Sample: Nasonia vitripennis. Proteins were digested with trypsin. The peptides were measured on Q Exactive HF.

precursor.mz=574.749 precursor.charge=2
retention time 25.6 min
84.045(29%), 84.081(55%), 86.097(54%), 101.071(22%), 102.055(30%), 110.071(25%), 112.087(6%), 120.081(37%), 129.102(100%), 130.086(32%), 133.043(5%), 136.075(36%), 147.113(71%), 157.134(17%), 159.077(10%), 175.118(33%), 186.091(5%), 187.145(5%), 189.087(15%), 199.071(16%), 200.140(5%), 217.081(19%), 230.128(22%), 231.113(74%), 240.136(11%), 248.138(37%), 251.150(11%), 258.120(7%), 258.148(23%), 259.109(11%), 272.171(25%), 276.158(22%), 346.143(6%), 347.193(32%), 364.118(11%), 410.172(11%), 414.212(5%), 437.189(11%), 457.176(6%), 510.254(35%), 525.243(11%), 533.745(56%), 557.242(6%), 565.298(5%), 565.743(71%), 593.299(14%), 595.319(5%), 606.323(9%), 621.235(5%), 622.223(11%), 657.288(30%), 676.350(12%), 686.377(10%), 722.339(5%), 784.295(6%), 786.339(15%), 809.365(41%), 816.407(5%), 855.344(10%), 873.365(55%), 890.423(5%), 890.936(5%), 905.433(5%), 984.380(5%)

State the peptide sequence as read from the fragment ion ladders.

With m/z 574.749 and charge 2+, the precursor has a neutral mass of 1147.483 Da.

The y ions, taken from the C-terminus, build up from water plus a proton (19.018):
y1 147.113: +128.095 = K
y2 276.158: +129.045 = E
y3 347.193: +71.035 = A
y4 510.254: +163.061 = Y
y5 657.288: +147.034 = M(+15.99)
y6 786.339: +129.051 = E
y7 873.365: +87.026 = S
From the last y ion to the whole peptide (MH+): 275.13 = a gap (could be F + Q, or K + M(+15.99), in either order)

From these steps alone: <gap 275.13>SEM(+15.99)YAEK.

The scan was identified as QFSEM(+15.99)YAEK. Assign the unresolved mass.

275.13: QF, 275.127 by calculation
The peptide's calculated mass is 1147.486 Da.

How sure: high
Fragment matches: 147.113 y1 | 276.158 y2 | 347.193 y3 | 510.254 y4 | 657.288 y5 | 786.339 y6 | 873.365 y7 | 437.189 y7^2 | 129.102 y1-H2O | 130.086 y1-NH3 | 258.148 y2-H2O | 722.339 y6-CH4SO | 809.365 y7-CH4SO | 258.120 b2-H2O | 259.109 b2-NH3 | 346.143 b3-NH3 | 621.235 b5-H2O | 622.223 b5-NH3 | 784.295 b6-H2O | 855.344 b7-H2O | 984.380 b8-H2O | 101.071 a1 | 248.138 a2 | 565.743 parent-H2O^2 | 189.087 int SE-CO | 199.071 int SE-H2O | 217.081 int SE | 364.118 int SEM(+15.99) | 84.045 Imm-E-H2O | 84.081 Imm-K-NH3 | 102.055 Imm-E | 120.081 Imm-F | 136.075 Imm-Y